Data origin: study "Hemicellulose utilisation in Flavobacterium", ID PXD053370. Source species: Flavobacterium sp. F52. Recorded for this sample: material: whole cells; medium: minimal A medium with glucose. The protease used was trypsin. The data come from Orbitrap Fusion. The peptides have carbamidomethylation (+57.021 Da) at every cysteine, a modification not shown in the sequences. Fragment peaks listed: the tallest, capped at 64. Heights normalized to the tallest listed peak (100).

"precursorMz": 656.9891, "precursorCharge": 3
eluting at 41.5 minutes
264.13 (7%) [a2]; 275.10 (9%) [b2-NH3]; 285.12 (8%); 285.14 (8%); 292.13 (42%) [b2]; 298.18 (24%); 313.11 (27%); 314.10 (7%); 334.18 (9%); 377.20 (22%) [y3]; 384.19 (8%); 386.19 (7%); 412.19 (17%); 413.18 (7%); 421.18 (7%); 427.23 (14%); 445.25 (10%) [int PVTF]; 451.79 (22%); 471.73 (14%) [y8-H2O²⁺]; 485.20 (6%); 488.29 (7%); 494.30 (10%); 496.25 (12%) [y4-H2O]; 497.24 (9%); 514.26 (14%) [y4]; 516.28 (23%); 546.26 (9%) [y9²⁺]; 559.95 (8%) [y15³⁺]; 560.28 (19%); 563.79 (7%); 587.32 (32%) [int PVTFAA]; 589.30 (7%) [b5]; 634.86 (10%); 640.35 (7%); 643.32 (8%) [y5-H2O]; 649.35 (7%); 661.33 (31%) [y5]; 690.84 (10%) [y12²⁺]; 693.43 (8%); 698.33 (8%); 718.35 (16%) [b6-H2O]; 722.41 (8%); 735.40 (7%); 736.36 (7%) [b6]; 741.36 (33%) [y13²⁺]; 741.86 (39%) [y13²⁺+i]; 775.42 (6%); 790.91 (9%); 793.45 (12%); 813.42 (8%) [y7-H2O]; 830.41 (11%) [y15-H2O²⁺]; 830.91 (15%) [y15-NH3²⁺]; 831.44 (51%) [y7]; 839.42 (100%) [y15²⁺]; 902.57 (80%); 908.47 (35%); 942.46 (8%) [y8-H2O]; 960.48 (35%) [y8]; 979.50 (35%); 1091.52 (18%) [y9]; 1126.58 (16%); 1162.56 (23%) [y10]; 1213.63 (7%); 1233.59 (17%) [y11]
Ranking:
1. YQPVTFAAMEGIFHTEK	99%
Modified residues: none
Chemical formula: C91H133N21O26S
Calculated mass: 1967.9451 Da
Precursor mass error: +0.2 ppm
Intensity explained: 55%
Another precursor seems to contribute: VSFADADISLFK (2+, m/z 656.84): y4 494.30, y6 722.41, y7 793.45, y8 908.47, y9 979.50, y10 1126.58